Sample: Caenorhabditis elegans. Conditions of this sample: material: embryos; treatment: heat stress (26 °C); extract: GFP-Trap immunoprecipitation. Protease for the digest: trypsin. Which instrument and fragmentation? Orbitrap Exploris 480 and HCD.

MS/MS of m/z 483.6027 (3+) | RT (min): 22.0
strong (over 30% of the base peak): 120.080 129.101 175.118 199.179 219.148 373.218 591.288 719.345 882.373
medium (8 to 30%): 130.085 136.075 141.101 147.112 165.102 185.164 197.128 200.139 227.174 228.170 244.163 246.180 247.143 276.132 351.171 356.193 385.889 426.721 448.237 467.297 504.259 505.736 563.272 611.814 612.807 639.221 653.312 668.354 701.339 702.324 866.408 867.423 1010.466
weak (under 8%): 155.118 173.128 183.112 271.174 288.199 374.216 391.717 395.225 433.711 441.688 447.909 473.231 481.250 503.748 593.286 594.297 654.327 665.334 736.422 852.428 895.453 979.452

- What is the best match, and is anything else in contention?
  LLIVKPDC(cam)EHPK
Posterior probability: 0.99

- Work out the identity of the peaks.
  y1-H2O 129.10; y1-NH3 130.09; y1 147.11; a2 199.18; b2 227.17; y2 244.16; y7^2 441.69; y8^2 505.74; y10^2 611.81; y11^2 668.35; y7 882.37; y8 1010.47